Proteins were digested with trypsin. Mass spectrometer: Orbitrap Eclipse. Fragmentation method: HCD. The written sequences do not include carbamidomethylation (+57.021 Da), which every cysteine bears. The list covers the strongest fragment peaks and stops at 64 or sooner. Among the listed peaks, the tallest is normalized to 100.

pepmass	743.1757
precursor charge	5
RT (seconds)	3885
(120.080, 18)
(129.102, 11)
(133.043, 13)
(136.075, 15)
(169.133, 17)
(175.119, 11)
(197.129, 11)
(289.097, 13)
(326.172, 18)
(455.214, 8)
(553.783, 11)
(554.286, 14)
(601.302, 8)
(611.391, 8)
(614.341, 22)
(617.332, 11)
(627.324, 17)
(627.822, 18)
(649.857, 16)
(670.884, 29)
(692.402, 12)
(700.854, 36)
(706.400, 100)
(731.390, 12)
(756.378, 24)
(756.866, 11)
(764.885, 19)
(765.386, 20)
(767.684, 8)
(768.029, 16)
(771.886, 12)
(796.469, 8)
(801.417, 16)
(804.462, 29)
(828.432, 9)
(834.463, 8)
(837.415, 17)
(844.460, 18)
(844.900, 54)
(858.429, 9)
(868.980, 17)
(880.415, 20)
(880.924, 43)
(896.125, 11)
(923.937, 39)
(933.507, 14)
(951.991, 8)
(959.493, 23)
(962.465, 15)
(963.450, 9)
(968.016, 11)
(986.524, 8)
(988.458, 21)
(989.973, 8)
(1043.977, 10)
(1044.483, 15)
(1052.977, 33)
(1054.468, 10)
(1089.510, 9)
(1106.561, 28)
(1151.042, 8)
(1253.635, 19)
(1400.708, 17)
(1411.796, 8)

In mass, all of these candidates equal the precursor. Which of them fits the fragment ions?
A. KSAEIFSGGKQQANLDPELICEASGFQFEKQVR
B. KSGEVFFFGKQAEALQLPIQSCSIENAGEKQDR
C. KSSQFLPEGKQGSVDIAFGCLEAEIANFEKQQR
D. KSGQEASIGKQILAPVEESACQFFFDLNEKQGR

D, i.e. KSGQEASIGKQILAPVEESACQFFFDLNEKQGR.

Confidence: 99%
Fragment matches: 120.08 (immonium F); 133.04 (immonium C(cam)); 169.13 (int. PV-CO); 175.12 (y1); 197.13 (int. PV); 289.10 (int. CQ); 326.17 (int. PVE); 455.21 (int. PVEE); 553.78 (y9 2+); 554.29 (y9 2+ M+1); 601.30 (b6); 614.34 (b12 2+); 617.33 (y5); 627.32 (y10 2+); 627.82 (y10 2+ M+1); 670.88 (b13 2+); 700.85 (y11 2+); 706.40 (b14 2+); 731.39 (y6); 756.38 (y12-NH3 2+); 764.89 (y12 2+); 765.39 (y12 2+ M+1); 767.68 (y19 3+); 801.42 (b8); 804.46 (b16 2+); 844.46 (y7); 844.90 (y13 2+); 858.43 (b9); 868.98 (b17 2+); 880.42 (y14 2+); 923.94 (y15 2+); 933.51 (b18 2+); 959.49 (y8); 968.02 (b19-H2O 2+); 986.52 (b10); 988.46 (y16 2+); 1043.98 (y17-H2O 2+); 1044.48 (y17-H2O 2+ M+1); 1052.98 (y17 2+); 1106.56 (y9); 1151.04 (y19 2+); 1253.64 (y10); 1400.71 (y11); 1411.80 (b14)